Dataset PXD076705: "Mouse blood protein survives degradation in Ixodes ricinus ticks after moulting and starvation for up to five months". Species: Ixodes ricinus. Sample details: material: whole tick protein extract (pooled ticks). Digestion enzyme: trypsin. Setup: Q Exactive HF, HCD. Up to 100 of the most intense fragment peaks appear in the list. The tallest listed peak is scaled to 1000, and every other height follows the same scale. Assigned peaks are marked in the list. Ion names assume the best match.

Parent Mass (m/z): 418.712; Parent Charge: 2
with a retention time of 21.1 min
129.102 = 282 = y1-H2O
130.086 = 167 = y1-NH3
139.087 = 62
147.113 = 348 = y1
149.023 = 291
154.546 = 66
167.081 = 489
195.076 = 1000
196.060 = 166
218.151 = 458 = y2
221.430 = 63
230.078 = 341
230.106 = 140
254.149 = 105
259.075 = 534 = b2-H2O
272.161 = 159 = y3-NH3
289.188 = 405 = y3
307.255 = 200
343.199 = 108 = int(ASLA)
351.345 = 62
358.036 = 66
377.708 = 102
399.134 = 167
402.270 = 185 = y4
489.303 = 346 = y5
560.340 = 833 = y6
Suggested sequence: EM(ox)ASLAAK - 99%
Backbone bonds with an ion: 6 of 7
Precursor neutral mass: 835.409 Da